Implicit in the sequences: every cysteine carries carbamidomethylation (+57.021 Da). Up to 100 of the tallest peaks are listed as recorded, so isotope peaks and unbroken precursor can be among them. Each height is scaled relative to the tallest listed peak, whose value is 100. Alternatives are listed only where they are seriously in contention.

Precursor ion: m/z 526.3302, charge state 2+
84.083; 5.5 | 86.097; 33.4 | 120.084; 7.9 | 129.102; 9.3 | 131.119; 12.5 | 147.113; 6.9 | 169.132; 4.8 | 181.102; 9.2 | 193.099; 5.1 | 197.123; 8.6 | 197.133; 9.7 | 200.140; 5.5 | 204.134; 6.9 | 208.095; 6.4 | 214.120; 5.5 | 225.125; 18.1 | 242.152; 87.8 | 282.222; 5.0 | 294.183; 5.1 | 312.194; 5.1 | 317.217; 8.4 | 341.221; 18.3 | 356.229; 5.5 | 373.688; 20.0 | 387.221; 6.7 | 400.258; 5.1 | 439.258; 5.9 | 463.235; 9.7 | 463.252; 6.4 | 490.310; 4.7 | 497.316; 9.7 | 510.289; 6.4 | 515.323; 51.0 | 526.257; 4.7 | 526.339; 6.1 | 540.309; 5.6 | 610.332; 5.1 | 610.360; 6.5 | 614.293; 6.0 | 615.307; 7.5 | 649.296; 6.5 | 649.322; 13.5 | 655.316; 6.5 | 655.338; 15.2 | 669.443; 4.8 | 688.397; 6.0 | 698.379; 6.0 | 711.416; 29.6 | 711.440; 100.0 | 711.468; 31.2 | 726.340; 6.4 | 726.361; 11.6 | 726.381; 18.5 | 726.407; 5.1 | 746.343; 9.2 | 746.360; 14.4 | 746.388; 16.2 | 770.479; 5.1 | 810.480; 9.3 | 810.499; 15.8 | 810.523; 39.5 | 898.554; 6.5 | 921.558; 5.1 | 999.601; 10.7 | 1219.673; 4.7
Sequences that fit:
1. LQVPVPTLGK (confidence 0.99)
Modifications: none | Molecular formula: C49H86N12O13 | Monoisotopic mass: 1050.6437 Da | Matched intensity: 46% | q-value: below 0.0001 | From protein: Vertnin (VRTN, Q9H8Y1) | Protein's organism: Homo sapiens | Measured neutral mass: 1050.646 Da | Stretches of unproven order: L1-Q2, P4-V5, P6-T7
Assigned peaks:
mz,ion
86.10,L/I immonium
129.10,y1-H2O
147.11,y1
204.13,y2
225.13,b2-NH3
242.15,b2
294.18,int(PVP)
312.19,int(PTL)
317.22,y3
341.22,b3
356.23,y7²⁺
400.26,y4-H2O
497.32,y5-H2O
515.32,y5
711.44,y7
810.50,y8
921.56,y9-NH3

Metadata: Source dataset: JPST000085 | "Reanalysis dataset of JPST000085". Species of origin: Homo sapiens. Sample details: strain: 585A1 induced pluripotent stem cell line; material: cells. Cleaved with trypsin. Measurements were performed with TripleTOF 5600 as the instrument.